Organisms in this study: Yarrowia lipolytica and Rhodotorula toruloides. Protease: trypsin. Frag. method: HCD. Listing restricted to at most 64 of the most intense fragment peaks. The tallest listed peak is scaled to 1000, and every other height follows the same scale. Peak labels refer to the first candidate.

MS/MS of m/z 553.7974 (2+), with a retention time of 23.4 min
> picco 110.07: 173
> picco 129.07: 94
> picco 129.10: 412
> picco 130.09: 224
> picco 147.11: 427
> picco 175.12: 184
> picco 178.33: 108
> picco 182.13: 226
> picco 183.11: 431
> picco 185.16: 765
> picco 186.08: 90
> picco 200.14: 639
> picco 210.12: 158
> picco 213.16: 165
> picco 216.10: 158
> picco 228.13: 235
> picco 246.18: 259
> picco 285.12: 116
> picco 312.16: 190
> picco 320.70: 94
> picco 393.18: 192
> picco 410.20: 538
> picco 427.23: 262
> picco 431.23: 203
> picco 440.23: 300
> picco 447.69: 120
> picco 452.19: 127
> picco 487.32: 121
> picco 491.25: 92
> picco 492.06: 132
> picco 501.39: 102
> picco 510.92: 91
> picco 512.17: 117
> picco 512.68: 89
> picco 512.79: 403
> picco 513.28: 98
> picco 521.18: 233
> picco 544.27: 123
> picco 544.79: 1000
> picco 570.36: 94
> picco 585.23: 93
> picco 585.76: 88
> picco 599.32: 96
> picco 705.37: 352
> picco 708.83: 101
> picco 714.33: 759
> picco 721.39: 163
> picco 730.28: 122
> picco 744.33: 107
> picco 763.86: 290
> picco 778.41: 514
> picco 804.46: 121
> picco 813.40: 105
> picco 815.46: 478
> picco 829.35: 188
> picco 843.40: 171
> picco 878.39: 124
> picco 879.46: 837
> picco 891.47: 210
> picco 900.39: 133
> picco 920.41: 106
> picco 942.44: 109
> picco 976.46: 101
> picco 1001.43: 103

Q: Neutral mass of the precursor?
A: Evaluating 2 × (m/z − 1.00728) gives 1105.580 Da.

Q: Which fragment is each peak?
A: 147.11 y1, 246.18 y2, 487.32 y5, 721.39 y7, 778.41 y8, 879.46 y9, 440.23 y9++, 228.13 b2, 129.10 y1-H2O, 130.09 y1-NH3, 570.36 y6-CH4SO, 815.46 y9-CH4SO, 431.23 y9-H2O++, 210.12 b2-H2O, 312.16 b3-NH3, 744.33 b8-H2O, 843.40 b9-H2O, 200.14 a2, 544.79 parent-H2O++

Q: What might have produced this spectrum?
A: QVTGSM(+15.99)AAVVK [99%]

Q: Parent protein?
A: Vacuolar protein sorting protein VPS46 (Rt10032_c07g3233, A0A511KH29, Rhodotorula toruloides), residues 88 to 98 (not unique: other genes encoding it, 1).

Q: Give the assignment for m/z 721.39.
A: It is y7 at m/z 721.39: the last 7 residues (SMAAVVK), charge 1+.

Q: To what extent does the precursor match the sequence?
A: Error +0.1 ppm vs. calculated m/z 553.7973.